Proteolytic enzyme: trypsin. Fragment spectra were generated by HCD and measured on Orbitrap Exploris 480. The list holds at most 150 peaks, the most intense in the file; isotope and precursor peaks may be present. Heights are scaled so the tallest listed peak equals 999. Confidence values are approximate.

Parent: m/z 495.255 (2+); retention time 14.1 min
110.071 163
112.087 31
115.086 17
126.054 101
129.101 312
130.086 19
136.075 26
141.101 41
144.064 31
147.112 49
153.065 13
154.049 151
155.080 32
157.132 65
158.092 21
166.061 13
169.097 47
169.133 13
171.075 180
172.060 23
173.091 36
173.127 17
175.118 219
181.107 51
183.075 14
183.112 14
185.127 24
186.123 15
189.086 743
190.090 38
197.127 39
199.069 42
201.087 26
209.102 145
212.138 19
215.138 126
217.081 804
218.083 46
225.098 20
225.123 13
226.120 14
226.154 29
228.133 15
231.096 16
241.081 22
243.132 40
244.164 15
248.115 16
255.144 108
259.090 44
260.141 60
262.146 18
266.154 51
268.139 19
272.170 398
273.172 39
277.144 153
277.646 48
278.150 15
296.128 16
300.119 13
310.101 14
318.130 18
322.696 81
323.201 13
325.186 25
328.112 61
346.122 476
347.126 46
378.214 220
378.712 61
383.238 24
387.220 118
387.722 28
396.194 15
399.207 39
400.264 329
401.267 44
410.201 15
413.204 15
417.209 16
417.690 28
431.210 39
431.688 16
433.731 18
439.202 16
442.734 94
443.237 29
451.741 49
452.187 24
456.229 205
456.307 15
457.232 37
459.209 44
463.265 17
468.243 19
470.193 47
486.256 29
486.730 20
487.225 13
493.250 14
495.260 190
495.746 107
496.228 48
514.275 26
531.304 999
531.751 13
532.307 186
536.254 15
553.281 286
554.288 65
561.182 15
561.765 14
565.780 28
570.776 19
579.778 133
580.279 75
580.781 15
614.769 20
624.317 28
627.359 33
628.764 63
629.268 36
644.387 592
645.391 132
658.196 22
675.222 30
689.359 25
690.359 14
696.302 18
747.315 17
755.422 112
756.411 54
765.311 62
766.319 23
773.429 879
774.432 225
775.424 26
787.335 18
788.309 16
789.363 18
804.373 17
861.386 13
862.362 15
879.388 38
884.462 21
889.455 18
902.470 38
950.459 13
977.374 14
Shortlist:
1. SEEIMKPR | 0.99
Mods: none; Calculated mass: 988.5012 Da; Neutral mass: 988.495 Da
Marked peaks: {"531.304": "y4", "773.429": "y6", "217.081": "b2", "189.086": "a2", "644.387": "y5", "346.122": "b3", "272.170": "y2", "400.264": "y3", "774.432": "y6 iso1", "378.214": "y6-H2O++", "175.118": "y1", "532.307": "y4 iso1", "645.391": "y5 iso1", "215.138": "int EI-CO", "387.220": "y6++", "755.422": "y6-H2O", "255.144": "y2-NH3", "442.734": "y7-H2O++", "322.696": "y5++", "328.112": "b3-H2O", "378.712": "y6-H2O++ iso1", "260.141": "int MK", "266.154": "y4++", "451.741": "y7++", "347.126": "b3 iso1", "218.083": "b2 iso1", "401.267": "y3 iso1", "459.209": "b4", "259.090": "int EE", "199.069": "b2-H2O", "243.132": "int EI", "273.172": "y2 iso1", "431.210": "a4", "902.470": "y7", "190.090": "a2 iso1", "627.359": "y5-NH3", "112.087": "Imm-R-NH3", "226.154": "int KP", "443.237": "y7-H2O++ iso1", "387.722": "y6++ iso1", "514.275": "y4-NH3", "383.238": "y3-NH3", "241.081": "int EE-H2O", "884.462": "y7-H2O", "158.092": "y1-NH3", "318.130": "a3", "231.096": "int EE-CO", "225.123": "int EI-H2O", "323.201": "y5++ iso1"}